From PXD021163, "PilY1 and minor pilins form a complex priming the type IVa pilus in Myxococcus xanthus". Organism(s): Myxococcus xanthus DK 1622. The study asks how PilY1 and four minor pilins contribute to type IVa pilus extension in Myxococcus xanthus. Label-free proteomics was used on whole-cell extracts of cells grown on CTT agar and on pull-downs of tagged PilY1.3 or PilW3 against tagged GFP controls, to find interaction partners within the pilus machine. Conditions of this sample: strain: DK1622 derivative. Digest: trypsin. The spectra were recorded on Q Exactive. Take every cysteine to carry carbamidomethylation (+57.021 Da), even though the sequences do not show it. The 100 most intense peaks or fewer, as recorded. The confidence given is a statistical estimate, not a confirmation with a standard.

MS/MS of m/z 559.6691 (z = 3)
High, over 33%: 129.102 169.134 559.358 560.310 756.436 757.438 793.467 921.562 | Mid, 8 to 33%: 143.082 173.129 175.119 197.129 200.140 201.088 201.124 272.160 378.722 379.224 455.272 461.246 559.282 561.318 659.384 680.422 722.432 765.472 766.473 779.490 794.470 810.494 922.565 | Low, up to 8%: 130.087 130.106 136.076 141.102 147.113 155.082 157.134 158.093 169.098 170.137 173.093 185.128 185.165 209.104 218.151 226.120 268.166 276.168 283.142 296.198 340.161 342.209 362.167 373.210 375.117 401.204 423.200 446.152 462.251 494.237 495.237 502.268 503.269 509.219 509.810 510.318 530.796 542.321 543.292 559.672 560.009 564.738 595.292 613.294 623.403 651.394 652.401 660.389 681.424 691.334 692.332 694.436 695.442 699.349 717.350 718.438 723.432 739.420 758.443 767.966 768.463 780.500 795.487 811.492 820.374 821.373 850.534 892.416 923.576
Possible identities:
1) AAVGRPVAAKPVVSQAR [secure, 99%]
PTMs: none; Calculated mass: 1675.9846 Da; Mass error: +0.5 ppm; Bonds covered: 9 of 16; Observed mass: 1675.985 Da
Identified fragments: b2 at 143.082; y1-NH3 at 158.093; int. PV-CO at 169.134; int. PV-CO isotope at 170.137; y1 at 175.119; int. PV at 197.129; int. AK at 200.140; int. PVA at 268.166; int. PVV at 296.198; y7++ at 378.722; y7++ isotope at 379.224; b5 at 455.272; y4 at 461.246; y4 isotope at 462.251; b11++ at 509.810; y5-NH3 at 543.292; p+++ at 559.672; p+++ isotope at 560.009; a7 at 623.403; b7 at 651.394; b7 isotope at 652.401; y6 at 659.384; y6 isotope at 660.389; a8 at 694.436; a8 isotope at 695.442; b8 at 722.432; b8 isotope at 723.432; y7 at 756.436; y7 isotope at 757.438; y7 2nd isotope at 758.443; a9 at 765.472; a9 isotope at 766.473; y15++ at 767.966; y15++ isotope at 768.463; b9 at 793.467; b9 isotope at 794.470; b10 at 921.562; b10 isotope at 922.565; b10 2nd isotope at 923.576